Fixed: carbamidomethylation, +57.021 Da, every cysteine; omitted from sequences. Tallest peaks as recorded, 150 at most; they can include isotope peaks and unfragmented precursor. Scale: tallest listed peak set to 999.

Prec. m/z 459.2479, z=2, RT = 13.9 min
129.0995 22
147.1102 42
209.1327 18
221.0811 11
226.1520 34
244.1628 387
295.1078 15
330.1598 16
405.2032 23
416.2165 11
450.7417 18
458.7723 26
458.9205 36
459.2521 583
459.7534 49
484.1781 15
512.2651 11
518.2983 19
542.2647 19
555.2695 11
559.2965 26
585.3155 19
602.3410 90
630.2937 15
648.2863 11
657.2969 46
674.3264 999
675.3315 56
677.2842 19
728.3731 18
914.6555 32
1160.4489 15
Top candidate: RTMLGDPK [firm, 99%]
Modifications: none; Molecular formula: C38H68N12O12S; Monoisotopic mass: 916.4800 Da; Matched intensity: 62%; Bond coverage: 4 of 7; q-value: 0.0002; Order not fixed by the main ion series: R1-L4
Fragment annotation: 147.1102 is y1 | 244.1628 is y2 | 416.2165 is y4 | 559.2965 is b5 | 674.3264 is b6 | 129.0995 is y1-H2O | 226.1520 is y2-H2O | 512.2651 is y5-NH3 | 542.2647 is b5-NH3 | 657.2969 is b6-NH3 | 450.7417 is prec-NH3 2+ | 675.3315 is b6 isotope

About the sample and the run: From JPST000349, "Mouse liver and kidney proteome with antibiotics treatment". Biological source: Mus musculus. Sample details: material: kidney. Protein cleavage by trypsin. Instrument used: TripleTOF 5600.